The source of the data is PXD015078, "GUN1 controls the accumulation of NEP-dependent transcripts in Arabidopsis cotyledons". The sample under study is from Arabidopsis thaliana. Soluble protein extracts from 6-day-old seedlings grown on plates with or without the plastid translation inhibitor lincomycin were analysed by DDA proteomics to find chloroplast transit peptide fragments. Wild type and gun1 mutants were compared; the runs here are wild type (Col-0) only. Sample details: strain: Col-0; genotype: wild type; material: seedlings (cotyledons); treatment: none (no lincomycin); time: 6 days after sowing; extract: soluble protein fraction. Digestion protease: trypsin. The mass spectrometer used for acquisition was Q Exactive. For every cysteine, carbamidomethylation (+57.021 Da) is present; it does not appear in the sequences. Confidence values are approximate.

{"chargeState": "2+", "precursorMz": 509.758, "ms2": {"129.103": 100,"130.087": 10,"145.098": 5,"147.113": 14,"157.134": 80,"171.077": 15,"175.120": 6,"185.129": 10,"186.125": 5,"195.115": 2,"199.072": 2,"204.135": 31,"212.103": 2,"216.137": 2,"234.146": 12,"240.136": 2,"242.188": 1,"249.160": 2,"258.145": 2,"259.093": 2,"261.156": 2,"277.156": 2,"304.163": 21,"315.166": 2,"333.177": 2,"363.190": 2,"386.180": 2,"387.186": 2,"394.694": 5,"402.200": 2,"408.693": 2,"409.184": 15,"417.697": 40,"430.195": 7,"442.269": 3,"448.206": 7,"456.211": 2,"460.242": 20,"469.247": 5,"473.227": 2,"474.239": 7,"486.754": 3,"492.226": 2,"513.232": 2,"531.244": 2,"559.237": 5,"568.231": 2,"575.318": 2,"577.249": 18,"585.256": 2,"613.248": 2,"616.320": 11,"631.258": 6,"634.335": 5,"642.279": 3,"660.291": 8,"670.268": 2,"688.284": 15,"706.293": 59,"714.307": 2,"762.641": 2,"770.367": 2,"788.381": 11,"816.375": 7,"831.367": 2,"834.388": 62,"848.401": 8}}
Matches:
1) AIKEES[Formyl]EGK [high]
PTMs: formylation on S6
Calculated monoisotopic mass: 1017.4979 Da
Cleavages seen: 8 of 8
Measured neutral mass: 1017.501 Da
Residues whose order the peaks leave open: none
Peak annotations: y1-H2O+ at 129.103, y1-NH3+ at 130.087, y1+ at 147.113, a2+ at 157.134, b2+ at 185.129, y2-H2O+ at 186.125, y2+ at 204.135, int KE-H2O at 240.136, int IK at 242.188, int KE at 258.145, int EE at 259.093, b5-H2O++ at 277.156, y3-H2O+ at 315.166, y3+ at 333.177, int KEE at 387.186, y7-H2O++ at 408.693, y7-NH3++ at 409.184, y7++ at 417.697, y4-H2O+ at 430.195, b4+ at 442.269, y4+ at 448.206, y8++ at 474.239, y5-H2O+ at 559.237, y5+ at 577.249, y6-H2O+ at 688.284, y6+ at 706.293, y7-H2O+ at 816.375, y7+ at 834.388